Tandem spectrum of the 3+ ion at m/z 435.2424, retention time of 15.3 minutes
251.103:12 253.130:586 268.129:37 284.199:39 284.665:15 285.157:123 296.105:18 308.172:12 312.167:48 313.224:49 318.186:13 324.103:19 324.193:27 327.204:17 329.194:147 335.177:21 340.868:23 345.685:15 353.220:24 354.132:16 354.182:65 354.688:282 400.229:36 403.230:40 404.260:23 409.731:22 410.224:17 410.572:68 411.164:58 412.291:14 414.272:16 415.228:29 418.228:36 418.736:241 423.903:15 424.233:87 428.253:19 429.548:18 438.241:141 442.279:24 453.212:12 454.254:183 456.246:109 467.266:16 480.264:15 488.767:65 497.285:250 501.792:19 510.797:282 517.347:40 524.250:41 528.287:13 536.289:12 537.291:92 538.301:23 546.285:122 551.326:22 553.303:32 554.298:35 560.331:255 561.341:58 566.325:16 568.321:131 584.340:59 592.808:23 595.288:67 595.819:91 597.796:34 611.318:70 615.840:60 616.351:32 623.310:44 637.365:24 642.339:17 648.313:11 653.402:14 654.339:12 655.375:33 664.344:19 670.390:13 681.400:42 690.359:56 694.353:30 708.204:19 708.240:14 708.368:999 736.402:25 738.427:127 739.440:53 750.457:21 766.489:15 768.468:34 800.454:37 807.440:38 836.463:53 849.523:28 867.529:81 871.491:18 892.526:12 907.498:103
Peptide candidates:
1. LVDTHGIAPAPGR (prob. 99%)
PTMs: none | Elemental formula: C57H94N18O17 | Monoisotopic mass: 1302.7044 Da | Share of listed intensity explained: 20% | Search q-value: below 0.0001 | Stretches of unproven order: P11-R13
Labelled peaks: y(6)^2 (284.665), y(3)-17 (312.167), y(3) (329.194), y(4) (400.229), y(9)^2 (438.241), y(5)-17 (480.264), y(10)^2 (488.767), y(5) (497.285), y(11)^2 (546.285), y(6) (568.321), y(12)^2 (595.819), b(6) (623.310), y(7) (681.400), b(7) (736.402), y(8) (738.427), b(8) (807.440)

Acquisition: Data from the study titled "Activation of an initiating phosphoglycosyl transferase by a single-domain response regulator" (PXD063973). The sample material stems from Myxococcus xanthus DK 1622. Sample conditions: strain: DK1622 background; material: cells. Digestion: trypsin. The mass spectrometer used was Orbitrap Exploris 480, with HCD as the fragmentation method.